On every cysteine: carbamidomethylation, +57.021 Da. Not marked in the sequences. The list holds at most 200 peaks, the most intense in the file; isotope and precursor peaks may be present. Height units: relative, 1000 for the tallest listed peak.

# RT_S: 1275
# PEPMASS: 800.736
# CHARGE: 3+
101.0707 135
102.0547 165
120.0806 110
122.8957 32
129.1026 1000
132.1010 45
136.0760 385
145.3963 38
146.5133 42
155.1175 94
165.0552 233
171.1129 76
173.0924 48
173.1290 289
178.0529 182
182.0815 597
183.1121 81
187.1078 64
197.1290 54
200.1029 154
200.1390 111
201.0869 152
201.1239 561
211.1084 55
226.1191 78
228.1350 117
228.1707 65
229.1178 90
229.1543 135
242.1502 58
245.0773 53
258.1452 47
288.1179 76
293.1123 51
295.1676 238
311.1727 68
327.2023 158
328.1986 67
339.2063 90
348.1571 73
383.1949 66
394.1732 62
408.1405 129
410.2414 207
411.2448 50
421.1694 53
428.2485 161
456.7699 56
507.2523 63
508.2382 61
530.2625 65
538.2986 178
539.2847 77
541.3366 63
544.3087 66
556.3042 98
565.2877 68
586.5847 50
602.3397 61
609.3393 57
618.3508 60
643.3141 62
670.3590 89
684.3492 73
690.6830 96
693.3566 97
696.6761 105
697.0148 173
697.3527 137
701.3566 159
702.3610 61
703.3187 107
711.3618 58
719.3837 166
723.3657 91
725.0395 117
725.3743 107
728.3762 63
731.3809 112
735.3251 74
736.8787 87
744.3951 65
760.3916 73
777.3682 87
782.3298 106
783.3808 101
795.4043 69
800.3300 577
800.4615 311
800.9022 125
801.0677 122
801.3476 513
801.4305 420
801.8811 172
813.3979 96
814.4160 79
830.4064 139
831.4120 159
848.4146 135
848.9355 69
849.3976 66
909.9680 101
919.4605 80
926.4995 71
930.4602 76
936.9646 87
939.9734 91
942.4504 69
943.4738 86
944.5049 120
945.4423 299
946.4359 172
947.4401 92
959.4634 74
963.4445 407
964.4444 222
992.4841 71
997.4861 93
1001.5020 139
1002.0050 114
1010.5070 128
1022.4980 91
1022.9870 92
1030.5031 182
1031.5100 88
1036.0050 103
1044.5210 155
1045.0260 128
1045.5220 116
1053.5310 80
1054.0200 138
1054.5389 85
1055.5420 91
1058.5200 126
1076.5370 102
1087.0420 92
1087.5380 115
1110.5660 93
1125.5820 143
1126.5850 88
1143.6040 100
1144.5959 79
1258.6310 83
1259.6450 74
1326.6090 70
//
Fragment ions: 101.0707 Q immonium; 102.0547 a1; 136.0760 Y immonium; 173.0924 internal-AE-CO; 182.0815 y1; 200.1029 internal-AQ; 200.1390 internal-KA; 201.0869 internal-AE; 201.1239 a2; 211.1084 b2-H2O; 228.1707 internal-VK; 229.1178 b2; 245.0773 internal-ED; 288.1179 internal-AES; 293.1123 internal-YE; 295.1676 y2; 328.1986 internal-KAQ; 339.2063 b3-H2O; 408.1405 internal-YED; 410.2414 b4-H2O; 411.2448 b4-H2O 13C; 421.1694 internal-QYE; 428.2485 b4; 530.2625 b9-NH3++; 538.2986 b5-H2O; 539.2847 b5-NH3; 556.3042 b5; 565.2877 b10-H2O++; 693.3566 b12-H2O++; 701.3566 b6-H2O; 702.3610 b6-H2O 13C; 719.3837 b6; 736.8787 b13-H2O++; 830.4064 b7-H2O; 848.4146 b7; 909.9680 b16++; 936.9646 b17-NH3++; 945.4423 b8-H2O; 963.4445 b8; 964.4444 b8 13C; 997.4861 y9; 1001.5020 b18-NH3++; 1002.0050 b18-NH3++ 13C; 1022.4980 y18++; 1044.5210 b19-H2O++; 1045.0260 b19-H2O++ 13C; 1045.5220 b19-H2O++ 13C2; 1053.5310 b19++; 1058.5200 b9-H2O; 1076.5370 b9; 1125.5820 y10; 1126.5850 y10 13C
Sequence: EVKAQYEDIAQKSKAEAESLY
Estimated confidence: secure, 99%
Modifications: none
Formula: C105H166N26O38
Calculated mass: 2399.1856 Da
Intensity explained: 41%
Bond coverage: 13 of 20
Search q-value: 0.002
From protein: Keratin, type II cytoskeletal 1 (KRT1, P04264)
Position in protein: 353-373
Taxon: Homo sapiens
Observed mass: 2399.186 Da
Peptide ends: one end was not made by the enzyme
Stretches of unproven order: E1-V2, A10-Q11, S13-E16, A17-S19

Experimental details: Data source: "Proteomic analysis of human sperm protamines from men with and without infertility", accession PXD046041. Organism: Homo sapiens. The study assesses protamine isoforms and post-translational modifications in human sperm to find how they differ in infertile men with reduced sperm motility or low sperm count. Sperm from fertile normozoospermic men, infertile asthenozoospermic men and infertile oligoasthenoteratozoospermic men were analysed by top-down and bottom-up LC-MS. These bottom-up runs digest gel-isolated protamine bands with trypsin, chymotrypsin or elastase. Sample details: material: sperm; extract: acid-extracted protamines, gel bands of protamine 1 and 2. The digestion used chymotrypsin. The instrument was Orbitrap Fusion Lumos.